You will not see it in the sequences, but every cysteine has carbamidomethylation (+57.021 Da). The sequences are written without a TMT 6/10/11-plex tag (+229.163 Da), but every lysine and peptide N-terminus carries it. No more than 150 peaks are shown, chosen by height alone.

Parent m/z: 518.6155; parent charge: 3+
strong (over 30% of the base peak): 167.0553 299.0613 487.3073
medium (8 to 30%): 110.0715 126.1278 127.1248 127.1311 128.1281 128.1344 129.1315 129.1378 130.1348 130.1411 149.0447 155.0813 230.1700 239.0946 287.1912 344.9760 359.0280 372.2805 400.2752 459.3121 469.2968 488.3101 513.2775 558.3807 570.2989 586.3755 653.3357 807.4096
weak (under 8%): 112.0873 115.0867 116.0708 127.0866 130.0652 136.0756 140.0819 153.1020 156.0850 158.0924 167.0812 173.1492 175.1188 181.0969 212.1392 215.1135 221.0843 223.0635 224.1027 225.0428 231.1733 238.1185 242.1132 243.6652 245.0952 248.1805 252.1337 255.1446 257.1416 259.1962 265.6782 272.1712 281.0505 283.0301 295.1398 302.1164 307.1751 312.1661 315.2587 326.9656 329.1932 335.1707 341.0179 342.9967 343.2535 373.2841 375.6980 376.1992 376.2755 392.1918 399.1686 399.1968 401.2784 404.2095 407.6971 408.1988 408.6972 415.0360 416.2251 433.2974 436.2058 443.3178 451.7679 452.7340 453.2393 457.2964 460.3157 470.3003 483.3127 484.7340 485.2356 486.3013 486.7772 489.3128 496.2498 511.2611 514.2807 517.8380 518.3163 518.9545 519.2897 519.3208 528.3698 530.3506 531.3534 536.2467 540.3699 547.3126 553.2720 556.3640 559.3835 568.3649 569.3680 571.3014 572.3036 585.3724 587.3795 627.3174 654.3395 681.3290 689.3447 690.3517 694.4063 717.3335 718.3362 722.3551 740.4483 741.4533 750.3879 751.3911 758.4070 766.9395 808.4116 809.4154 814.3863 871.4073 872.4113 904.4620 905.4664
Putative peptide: GISVPGPM(ox)GPSGPR [fairly confident, 95%]
Modifications: oxidation on M8; Chemical formula: C64[13C]4H113N18[15N]O20S; Theoretical neutral mass: 1552.8235 Da; Precursor error: +0.8 ppm; Matched intensity: 56%; Backbone bonds with an ion: 13 of 13; Protein: Collagen alpha-1(I) chain (COL1A1, P02452); Species: Homo sapiens; Cleavage: one end was not made by the enzyme
Fragment matches: imm. R-NH3 112.0873, tag reporter 126.1278, tag reporter 127.1248, tag reporter 127.1311, tag reporter 128.1281, tag reporter 128.1344, tag reporter 129.1315, tag reporter 129.1378, tag reporter 130.1348, tag reporter 130.1411, y1-NH3 158.0924, y1 175.1188, internal GPS-H2O 224.1027, cleaved tag 230.1700, cleaved tag+i 231.1733, internal GPS 242.1132, internal PGP 252.1337, y2-NH3 255.1446, y5^2 257.1416, a1 259.1962, y2 272.1712, b1 287.1912, internal GPM(ox) 302.1164, y3-NH3 312.1661, y3 329.1932, a2 372.2805, a2+i 373.2841, y8-CH4SO^2 375.6980, y8-CH4SO^2+i 376.1992, internal PGPM(ox) 399.1686, y4-NH3 399.1968, b2 400.2752, b2+i 401.2784, y9-CH4SO^2 404.2095, y8^2 407.6971, y8^2+i 408.1988, y8^2+2i 408.6972, y4 416.2251, y9^2 436.2058, y10-CH4SO^2 452.7340, y10-CH4SO^2+i 453.2393, a3 459.3121, a3+i 460.3157, b3-H2O 469.2968, b3-H2O+i 470.3003, y10^2 484.7340, y10^2+i 485.2356, b3 487.3073, b3+i 488.3101, b3+2i 489.3128, y5-NH3 496.2498, y5 513.2775, y5+i 514.2807, y6-NH3 553.2720, a4 558.3807, a4+i 559.3835, b4-H2O 568.3649, b4-H2O+i 569.3680, y6 570.2989, y6+i 571.3014, y6+2i 572.3036, b4 586.3755, b4+i 587.3795, y7-CH4SO 653.3357, y7-CH4SO+i 654.3395, y7 717.3335, y7+i 718.3362, b6 740.4483, b6+i 741.4533, y8-CH4SO 750.3879, y8-CH4SO+i 751.3911, y9-CH4SO 807.4096, y9-CH4SO+i 808.4116, y9-CH4SO+2i 809.4154, y8 814.3863, y9 871.4073, y9+i 872.4113, y10-CH4SO 904.4620, y10-CH4SO+i 905.4664

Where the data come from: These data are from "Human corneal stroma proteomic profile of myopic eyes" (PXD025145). The sample was sourced from Homo sapiens. The sample: run type: fraction series; material: corneal stroma tissue (surgical lenticule); clinical group: myopia; tmt channels: low myopia (3 pools) and high myopia (3 pools); fraction: fraction 11. Digestion of the proteins employed trypsin. Acquisition: HCD on Q Exactive.